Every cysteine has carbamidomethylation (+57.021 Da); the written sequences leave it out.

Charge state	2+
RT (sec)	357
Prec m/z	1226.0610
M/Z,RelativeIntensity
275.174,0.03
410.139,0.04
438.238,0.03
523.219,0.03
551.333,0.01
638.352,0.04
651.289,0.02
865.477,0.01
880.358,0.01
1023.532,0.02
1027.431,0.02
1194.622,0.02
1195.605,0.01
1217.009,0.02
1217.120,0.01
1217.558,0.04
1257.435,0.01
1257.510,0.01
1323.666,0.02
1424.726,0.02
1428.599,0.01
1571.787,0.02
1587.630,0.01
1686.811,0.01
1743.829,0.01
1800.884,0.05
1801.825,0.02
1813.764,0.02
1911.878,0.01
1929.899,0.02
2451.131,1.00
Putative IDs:
1) DFM(ox)IQGGDFTEGNGTGGISIYGAK: firm, 99%
Mods: oxidation on M3
Elemental formula: C106H159N27O38S
Calculated monoisotopic mass: 2450.1060 Da
Mass error: +0.6 ppm
Matched intensity: 93%
Neutral mass: 2450.107 Da
Matched peaks: 275.174 -> y(3); 438.238 -> y(4); 551.333 -> y(5); 638.352 -> y(6); 865.477 -> y(9); 1023.532 -> y(11); 1194.622 -> y(13); 1323.666 -> y(14); 1424.726 -> y(15); 1571.787 -> y(16); 1686.811 -> y(17); 1743.829 -> y(18); 1800.884 -> y(19); 410.139 -> b(3); 523.219 -> b(4); 651.289 -> b(5); 880.358 -> b(8); 1027.431 -> b(9); 1257.510 -> b(11); 1428.599 -> b(13); 1813.764 -> b(18); 1911.878 -> y(20)-NH3; 1217.558 -> prec-NH3 2+; 2451.131 -> prec

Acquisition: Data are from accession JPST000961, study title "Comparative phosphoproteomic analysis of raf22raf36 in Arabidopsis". This sample is of Arabidopsis thaliana origin. Digestion protease: trypsin. Note that the instrument was TripleTOF 5600.